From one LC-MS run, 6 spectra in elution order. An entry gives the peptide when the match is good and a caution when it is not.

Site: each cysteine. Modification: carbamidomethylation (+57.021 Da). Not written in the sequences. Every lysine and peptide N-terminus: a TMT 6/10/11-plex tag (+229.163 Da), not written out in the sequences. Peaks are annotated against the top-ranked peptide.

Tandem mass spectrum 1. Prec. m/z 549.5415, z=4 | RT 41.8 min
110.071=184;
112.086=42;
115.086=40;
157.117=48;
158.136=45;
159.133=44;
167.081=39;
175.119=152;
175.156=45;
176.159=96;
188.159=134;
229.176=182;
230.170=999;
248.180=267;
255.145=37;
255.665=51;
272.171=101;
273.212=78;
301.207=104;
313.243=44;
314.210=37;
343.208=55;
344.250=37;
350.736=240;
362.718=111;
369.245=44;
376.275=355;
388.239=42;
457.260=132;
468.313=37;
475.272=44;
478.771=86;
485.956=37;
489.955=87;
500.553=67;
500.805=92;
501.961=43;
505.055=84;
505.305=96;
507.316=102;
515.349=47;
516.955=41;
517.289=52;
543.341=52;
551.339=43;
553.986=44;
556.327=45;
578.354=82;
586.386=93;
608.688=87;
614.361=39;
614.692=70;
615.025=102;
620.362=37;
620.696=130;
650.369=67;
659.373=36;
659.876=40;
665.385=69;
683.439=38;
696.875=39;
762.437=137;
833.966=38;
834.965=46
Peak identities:
376.28: y1 +K
350.74: y4(2+) +PAR
301.21: b1 +A
388.24: b2 +S
475.27: b3 +S
515.35: y2-NH3
586.39: y3-NH3
683.44: y4-NH3
457.26: b3-H2O
556.33: b4-H2O
551.34: b7-H3PO4(2+)
273.21: a1
112.09: imm R-NH3
230.17: intact tag
Hits: {"ASSVS[Phospho]TKES[Phospho]PARK": "45%", "ASSVST[Phospho]KES[Phospho]PARK": "35%", "ASS[Phospho]VSTKES[Phospho]PARK": "15%"}
Positional isomers that this scan does not fully resolve.

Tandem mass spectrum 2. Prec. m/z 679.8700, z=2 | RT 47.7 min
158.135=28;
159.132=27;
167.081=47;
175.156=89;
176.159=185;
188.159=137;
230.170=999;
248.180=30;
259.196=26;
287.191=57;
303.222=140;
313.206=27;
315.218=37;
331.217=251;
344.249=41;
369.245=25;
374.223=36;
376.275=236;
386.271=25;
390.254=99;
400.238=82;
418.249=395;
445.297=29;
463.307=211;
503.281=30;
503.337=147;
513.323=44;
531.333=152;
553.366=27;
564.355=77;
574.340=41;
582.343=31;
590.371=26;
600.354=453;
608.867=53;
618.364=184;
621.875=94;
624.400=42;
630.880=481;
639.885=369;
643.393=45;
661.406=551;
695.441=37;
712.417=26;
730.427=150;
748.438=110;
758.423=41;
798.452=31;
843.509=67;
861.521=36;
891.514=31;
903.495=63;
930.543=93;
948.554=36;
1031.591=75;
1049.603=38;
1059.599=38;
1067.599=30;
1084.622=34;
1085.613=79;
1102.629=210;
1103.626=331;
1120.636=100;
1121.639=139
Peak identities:
376.28: y1 +K
463.31: y2 +S
564.36: y3 +T
661.41: y4 +P
331.22: b1 +T
418.25: b2 +S
531.33: b3 +L
445.30: y2-H2O
643.39: y4-H2O
730.43: y5-H3PO4
843.51: y6-H3PO4
930.54: y7-H3PO4
400.24: b2-H2O
513.32: b3-H2O
600.35: b4-H3PO4
798.45: b6-H3PO4
303.22: a1
390.25: a2
503.34: a3
630.88: prec-H3PO4(2+)
230.17: intact tag
Hits: {"TSLS[Phospho]PTSK": "98%"}
Error: -0.4 ppm

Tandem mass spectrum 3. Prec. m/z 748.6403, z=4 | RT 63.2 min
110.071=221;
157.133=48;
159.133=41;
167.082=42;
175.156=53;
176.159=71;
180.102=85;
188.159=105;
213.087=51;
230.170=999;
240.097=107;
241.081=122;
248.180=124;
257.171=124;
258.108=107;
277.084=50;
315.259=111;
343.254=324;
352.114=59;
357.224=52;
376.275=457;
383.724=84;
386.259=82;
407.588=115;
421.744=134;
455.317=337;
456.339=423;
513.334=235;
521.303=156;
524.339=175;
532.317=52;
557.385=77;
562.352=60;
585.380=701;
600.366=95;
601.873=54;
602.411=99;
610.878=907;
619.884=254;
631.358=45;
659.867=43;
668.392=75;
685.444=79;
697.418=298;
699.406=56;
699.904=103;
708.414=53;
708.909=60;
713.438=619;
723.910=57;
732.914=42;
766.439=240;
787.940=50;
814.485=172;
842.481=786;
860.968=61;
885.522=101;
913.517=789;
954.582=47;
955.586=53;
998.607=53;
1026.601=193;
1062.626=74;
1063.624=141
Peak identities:
376.28: y1 +K
513.33: y2 +H
257.17: y2(2+)
600.37: y3 +S
697.42: y4 +P
659.87: y7(2+) +PKS[Phospho]
343.25: b1 +L
456.34: b2 +L
585.38: b3 +E
713.44: b4 +Q
842.48: b5 +E
913.52: b6 +A
1026.60: b7 +L
766.44: y5-H3PO4
383.72: y5-H3PO4(2+)
562.35: y6-H3PO4(2+)
610.88: y7-H3PO4(2+)
668.39: y8-H3PO4(2+)
860.97: y11-H3PO4(2+)
315.26: a1
557.39: a3
685.44: a4
814.49: a5
885.52: a6
998.61: a7
213.09: internal-DP
240.10: internal-EQ-H2O
258.11: internal-EQ
277.08: internal-M[Oxidation]E
455.32: internal-PK
110.07: imm H
230.17: intact tag
Hits: {"LLEQEALM[Oxidation]EQQDPKS[Phospho]PSHK": "99%"}
Error: -2.4 ppm
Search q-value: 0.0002

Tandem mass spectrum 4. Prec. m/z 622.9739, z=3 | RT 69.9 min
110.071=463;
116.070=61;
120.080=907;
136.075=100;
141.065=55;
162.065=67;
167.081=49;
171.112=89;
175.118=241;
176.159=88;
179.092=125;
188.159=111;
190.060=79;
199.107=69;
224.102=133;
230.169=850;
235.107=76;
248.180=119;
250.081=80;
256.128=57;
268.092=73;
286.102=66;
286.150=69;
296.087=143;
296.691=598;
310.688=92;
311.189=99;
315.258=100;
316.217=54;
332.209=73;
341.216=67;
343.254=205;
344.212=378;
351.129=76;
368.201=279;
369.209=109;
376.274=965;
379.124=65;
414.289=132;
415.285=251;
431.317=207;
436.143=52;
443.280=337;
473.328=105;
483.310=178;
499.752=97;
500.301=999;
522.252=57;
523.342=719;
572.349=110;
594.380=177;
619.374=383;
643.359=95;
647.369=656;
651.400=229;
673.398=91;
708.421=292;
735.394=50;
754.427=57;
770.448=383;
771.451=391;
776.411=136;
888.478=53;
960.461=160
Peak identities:
376.27: y1 +K
523.34: y2 +F
594.38: y3 +A
651.40: y4 +G
708.42: y5 +G
344.21: b1 +N
443.28: b2 +V
500.30: b3 +G
647.37: b4 +F
776.41: b5 +E
960.46: b7-H3PO4
316.22: a1
415.29: a2
619.37: a4
120.08: imm F
230.17: intact tag
Hits: {"NVGFES[Phospho]DTGGAFK": "85%", "NVGFESDT[Phospho]GGAFK": "15%"}
Positional isomers that this scan does not fully resolve.
Error: +1.7 ppm
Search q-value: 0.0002

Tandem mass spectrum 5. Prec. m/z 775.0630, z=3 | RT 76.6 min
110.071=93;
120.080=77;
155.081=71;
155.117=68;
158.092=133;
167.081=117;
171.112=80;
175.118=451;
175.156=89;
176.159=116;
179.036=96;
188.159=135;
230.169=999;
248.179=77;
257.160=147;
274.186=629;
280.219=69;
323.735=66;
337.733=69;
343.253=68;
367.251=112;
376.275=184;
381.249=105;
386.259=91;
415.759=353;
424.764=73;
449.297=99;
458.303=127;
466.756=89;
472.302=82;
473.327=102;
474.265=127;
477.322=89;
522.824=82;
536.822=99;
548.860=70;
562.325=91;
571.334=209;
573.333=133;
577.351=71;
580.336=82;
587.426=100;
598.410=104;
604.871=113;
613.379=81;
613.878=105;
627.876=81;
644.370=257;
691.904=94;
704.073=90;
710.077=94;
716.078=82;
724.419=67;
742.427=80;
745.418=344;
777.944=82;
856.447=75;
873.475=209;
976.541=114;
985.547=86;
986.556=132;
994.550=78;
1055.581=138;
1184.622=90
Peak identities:
175.12: y1 +R
274.19: y2 +V
474.27: y4 +AE
573.33: y5 +V
644.37: y6 +A
745.42: y7 +T
873.48: y8 +Q
986.56: y9 +L
587.43: b1 +K
337.73: b2(2+) +S
381.25: b3(2+) +S
158.09: y1-NH3
257.16: y2-NH3
856.45: y8-NH3
1055.58: y10-H3PO4
1184.62: y11-H3PO4
415.76: b4-H3PO4(2+)
472.30: b5-H3PO4(2+)
536.82: b6-H3PO4(2+)
171.11: internal-AV
230.17: intact tag
Hits: {"KSSS[Phospho]LES[Phospho]LQTAVAEVR": "95%"}
Error: +1.4 ppm

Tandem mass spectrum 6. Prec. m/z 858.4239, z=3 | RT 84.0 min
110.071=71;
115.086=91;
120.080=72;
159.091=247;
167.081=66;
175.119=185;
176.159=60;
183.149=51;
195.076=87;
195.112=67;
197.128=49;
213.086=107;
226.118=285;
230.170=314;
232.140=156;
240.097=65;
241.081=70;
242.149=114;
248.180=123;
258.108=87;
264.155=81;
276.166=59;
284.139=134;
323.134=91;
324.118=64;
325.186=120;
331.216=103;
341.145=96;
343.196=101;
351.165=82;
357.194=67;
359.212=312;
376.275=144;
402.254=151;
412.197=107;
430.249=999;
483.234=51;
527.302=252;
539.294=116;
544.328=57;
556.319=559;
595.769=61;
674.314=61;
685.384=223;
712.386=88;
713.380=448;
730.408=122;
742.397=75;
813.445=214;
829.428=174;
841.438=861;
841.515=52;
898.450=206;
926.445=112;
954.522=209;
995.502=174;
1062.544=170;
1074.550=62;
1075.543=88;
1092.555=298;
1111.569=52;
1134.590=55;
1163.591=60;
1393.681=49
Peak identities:
175.12: y1 +R
232.14: y2 +G
556.32: y5 +PQV
742.40: y6 +W
829.43: y7 +S
595.77: y10(2+) +PPS[Phospho]
359.21: b1 +E
430.25: b2 +A
527.30: b3 +P
713.38: b4 +W
841.44: b5 +Q
954.52: b6 +I
539.29: y5-NH3
898.45: y8-H3PO4
995.50: y9-H3PO4
1092.56: y10-H3PO4
1163.59: y11-H3PO4
1393.68: y13-H3PO4
331.22: a1
402.25: a2
685.38: a4
813.45: a5
195.11: internal-PP
226.12: internal-PQ
240.10: internal-QE-H2O
242.15: internal-QI
258.11: internal-QE
284.14: internal-PW
325.19: internal-PQV
412.20: internal-PWQ
483.23: internal-APWQ
159.09: imm W
230.17: intact tag
Hits: {"EAPWQIQETAPPS[Phospho]SWPQVGR": "85%", "something else": "15%"}
Error: +7.2 ppm

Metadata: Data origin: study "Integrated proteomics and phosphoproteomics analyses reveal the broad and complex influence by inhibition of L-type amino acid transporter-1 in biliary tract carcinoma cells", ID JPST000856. The material is from Homo sapiens. The sample: strain: KKU-100; material: biliary tract cancer cells; extract: IMAC phosphopeptide enrichment. Proteins were digested with trypsin. The instrument in this experiment was Q Exactive.